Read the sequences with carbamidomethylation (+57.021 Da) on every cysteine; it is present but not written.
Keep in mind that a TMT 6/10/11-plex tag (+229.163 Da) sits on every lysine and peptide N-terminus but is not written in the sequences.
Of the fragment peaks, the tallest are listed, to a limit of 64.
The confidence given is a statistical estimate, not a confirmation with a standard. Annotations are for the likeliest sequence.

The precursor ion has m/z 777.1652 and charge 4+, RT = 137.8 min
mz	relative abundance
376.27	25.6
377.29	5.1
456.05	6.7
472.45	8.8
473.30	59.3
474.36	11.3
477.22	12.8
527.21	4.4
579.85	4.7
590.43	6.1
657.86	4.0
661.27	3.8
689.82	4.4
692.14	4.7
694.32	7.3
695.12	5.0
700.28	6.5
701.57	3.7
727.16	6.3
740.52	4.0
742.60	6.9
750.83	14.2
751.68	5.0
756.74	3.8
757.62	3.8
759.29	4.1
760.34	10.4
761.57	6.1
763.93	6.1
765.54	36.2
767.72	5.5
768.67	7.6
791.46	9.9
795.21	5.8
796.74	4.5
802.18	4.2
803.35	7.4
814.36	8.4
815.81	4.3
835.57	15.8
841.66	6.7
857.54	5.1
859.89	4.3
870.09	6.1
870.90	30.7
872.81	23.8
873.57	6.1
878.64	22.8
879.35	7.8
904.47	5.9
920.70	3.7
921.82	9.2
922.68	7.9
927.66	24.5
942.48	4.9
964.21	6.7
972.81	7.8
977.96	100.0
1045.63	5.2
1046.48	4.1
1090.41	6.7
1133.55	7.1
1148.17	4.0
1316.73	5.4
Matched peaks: 376.27 is y1+ | 473.30 is y2+ | 472.45 is b2+ | 701.57 is b4+ | 814.36 is b5+ | 942.48 is b6+ | 750.83 is b11++ | 921.82 is b14++ | 377.29 is y1+ isotope | 474.36 is y2+ isotope
Sequence: EITQIQDTNDINDITYADLNLPK (high, 90%)
Mods: only the fixed ones | Cleavages seen: 8 of 22 | Stretches of unproven order: E1-I2, T3-Q4, D7-I11, N12-I14, T15-L21

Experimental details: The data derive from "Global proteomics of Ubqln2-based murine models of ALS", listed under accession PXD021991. The study's record names Homo sapiens and Mus musculus. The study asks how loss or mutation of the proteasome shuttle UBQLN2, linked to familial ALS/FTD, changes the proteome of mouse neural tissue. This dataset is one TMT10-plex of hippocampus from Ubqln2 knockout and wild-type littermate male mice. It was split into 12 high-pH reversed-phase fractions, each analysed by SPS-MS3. Conditions of this sample: material: hippocampus; tmt channels: Ubqln2 knockout and wild type littermates mixed; method: TMT10-plex SPS-MS3, Orbitrap Fusion; fraction: 1. The proteins had been digested by trypsin. The data were collected using CID fragmentation. Fragment tolerance: 0.5 m/z.